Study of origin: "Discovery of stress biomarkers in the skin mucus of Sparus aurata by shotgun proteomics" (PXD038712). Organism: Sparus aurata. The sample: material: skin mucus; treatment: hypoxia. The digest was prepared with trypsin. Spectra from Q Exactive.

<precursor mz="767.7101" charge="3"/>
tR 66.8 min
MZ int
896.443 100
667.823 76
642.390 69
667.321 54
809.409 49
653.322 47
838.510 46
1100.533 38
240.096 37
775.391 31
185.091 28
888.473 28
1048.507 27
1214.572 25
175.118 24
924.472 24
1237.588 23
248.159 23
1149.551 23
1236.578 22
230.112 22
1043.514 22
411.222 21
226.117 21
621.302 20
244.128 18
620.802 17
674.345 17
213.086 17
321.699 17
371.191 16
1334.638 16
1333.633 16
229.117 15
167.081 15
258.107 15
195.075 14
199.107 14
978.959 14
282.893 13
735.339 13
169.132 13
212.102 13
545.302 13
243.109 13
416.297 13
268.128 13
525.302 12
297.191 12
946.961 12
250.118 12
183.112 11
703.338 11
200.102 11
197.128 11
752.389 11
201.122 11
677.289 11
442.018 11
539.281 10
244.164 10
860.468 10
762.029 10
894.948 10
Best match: LDKPAPTSNYNGFSGVNQYTK
Match probability: 99%
PTMs: none; Elemental formula: C102H153N27O34; Protein: Zinc finger protein 185 with LIM domain (znf185, A0A671VRK1); Residues: 92-112; Neutral mass: 2300.108 Da
Fragment ions:
ion	m/z
a2+	201.122
internal SGV-H2O	226.117
b2+	229.117
internal SGV	244.128
y2+	248.159
internal KPA	297.191
y3+	411.222
b5+	525.302
y4+	539.281
b12-H2O++	620.802
b12-H2O++ M+1	621.302
y5+	653.322
internal PTSNYN	677.289
b13++	703.338
y6+	752.389
parent-NH3+++	762.029
y7+	809.409
y8+	896.443
b9+	924.472
y9+	1043.514
y10+	1100.533
y11+	1214.572